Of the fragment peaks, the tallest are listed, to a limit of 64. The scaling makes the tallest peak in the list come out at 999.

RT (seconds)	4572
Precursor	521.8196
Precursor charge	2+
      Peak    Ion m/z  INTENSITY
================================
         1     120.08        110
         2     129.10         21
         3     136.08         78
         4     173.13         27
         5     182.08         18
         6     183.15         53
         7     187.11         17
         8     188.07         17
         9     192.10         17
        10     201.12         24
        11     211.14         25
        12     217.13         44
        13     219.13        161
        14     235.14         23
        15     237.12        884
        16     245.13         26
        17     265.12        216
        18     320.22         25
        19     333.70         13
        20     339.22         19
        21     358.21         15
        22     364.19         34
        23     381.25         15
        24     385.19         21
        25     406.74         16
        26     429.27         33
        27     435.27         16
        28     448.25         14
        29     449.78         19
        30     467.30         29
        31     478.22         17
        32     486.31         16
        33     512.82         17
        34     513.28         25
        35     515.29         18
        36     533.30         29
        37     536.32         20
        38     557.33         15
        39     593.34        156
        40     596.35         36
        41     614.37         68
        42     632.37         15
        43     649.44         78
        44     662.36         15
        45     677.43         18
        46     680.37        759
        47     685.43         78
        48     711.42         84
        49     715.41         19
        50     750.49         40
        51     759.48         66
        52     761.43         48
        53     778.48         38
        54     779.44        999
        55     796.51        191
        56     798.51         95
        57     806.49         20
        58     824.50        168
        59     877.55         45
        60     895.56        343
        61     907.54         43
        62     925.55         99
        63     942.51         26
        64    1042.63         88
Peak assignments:
y2 +TV	219.13
y4 +PI	429.27
y5 +Q	557.33
y6 +K	685.43
y7 +I	798.51
y8 +P	895.56
b2 +FP	245.13
b3 +I	358.21
b4 +K	486.31
b5 +Q	614.37
b6 +P	711.42
b7 +I	824.50
b8 +T	925.55
y2-H2O	201.12
y8-H2O	877.55
b4-NH3²⁺	235.14
b5-H2O	596.35
b7-H2O	806.49
b8-H2O	907.54
a2	217.13
a7	796.51
prec-H2O²⁺	512.82
prec	1042.63
internal-PIKQ	467.30
internal-PIKQPI	677.43
immonium F	120.08
Match: FPIKQPITV [0.99]
Mods: none; Molecular formula: C51H83N11O12; Explained intensity: 32%; Protein match: Protein arginine N-methyltransferase 5 (PRMT5, O14744); Protein positions: 584-592; Order not shown by the fragments: none
Probably mixed in: TYVSGTLRF (2+, m/z 522.28): b2 265.12, b3 364.19, y3 435.27, y4 536.32, y5 593.34, y6 680.37, y7 779.44, y8 942.51

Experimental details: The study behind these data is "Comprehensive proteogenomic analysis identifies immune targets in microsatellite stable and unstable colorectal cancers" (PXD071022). The sample is from Homo sapiens. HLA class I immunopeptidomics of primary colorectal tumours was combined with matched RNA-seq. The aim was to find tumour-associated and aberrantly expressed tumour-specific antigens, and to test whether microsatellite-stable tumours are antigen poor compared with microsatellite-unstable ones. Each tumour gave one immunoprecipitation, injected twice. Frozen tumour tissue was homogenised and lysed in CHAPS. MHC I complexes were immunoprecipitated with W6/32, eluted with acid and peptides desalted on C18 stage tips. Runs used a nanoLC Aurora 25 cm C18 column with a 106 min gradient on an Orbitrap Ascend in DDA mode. Sample details: material: primary tumor tissue (colon); clinical group: colorectal adenocarcinoma; extract: HLA class I peptides (W6/32 immunoprecipitation). Enzyme field: none; sample not digested. The experiment used Orbitrap Ascend as its mass spectrometer.